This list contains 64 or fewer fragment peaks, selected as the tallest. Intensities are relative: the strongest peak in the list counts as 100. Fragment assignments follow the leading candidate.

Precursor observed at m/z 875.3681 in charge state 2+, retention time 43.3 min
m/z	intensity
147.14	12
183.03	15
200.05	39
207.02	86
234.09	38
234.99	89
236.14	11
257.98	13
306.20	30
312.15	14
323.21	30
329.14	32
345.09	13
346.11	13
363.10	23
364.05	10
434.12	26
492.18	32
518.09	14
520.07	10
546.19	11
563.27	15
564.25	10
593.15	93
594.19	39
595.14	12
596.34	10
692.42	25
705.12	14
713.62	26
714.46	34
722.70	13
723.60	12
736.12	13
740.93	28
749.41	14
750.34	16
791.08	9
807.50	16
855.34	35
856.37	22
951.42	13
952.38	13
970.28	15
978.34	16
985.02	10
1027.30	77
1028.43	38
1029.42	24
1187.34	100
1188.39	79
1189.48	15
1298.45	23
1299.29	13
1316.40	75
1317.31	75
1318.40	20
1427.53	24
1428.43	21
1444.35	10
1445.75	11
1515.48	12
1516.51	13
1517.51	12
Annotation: y10 at 1187.34, y5 at 593.15, b2 at 234.99, a2 at 207.02, y10 M+1 at 1188.39, y9 at 1027.30, y11 at 1316.40, y11 M+1 at 1317.31, y5 M+1 at 594.19, y2 at 234.09, y9 M+1 at 1028.43, y7 at 855.34, y4 at 492.18, b3 at 306.20, b4 at 434.12, y12-NH3 at 1427.53, y3 at 363.10, y11-H2O at 1298.45, y7 M+1 at 856.37, y12-NH3 M+1 at 1428.43, b5 at 563.27, y8 at 970.28, b6-H2O at 705.12, y13-H2O 2+ at 749.41, y3-NH3 at 346.11, y12 2+ at 722.70, y8-H2O at 952.38, y3-H2O at 345.09, y11-H2O M+1 at 1299.29, b13 at 1516.51, y1 at 147.14, y13 at 1515.48, b13 M+1 at 1517.51, b5-NH3 at 546.19
Shortlist:
- AYAQEC(cam)GDYVTEESK [high, 99%]
Modified residues: carbamidomethylation on C6 | Precursor mass error: +1.0 ppm | Intensity explained: 70% | Bonds covered: 12 of 14 | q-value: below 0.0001 | Source protein: Chaperone protein DnaJ (dnaJ, D6GR88) | Position in protein: 351-365 | Precursor neutral mass: 1748.722 Da

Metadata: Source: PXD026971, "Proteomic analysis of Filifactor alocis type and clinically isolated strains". Species of origin: Filifactor alocis. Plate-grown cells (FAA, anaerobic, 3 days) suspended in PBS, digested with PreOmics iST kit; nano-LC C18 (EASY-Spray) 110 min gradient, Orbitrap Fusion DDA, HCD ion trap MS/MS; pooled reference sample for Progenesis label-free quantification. Experimental condition: material: cells; medium: fastidious anaerobe agar; time: 3 days; extract: tryptic digest (PreOmics iST). The enzyme used for digestion was trypsin. Data were collected with HCD fragmentation on Orbitrap Fusion. The fragment scans are low resolution (about ±0.5 m/z).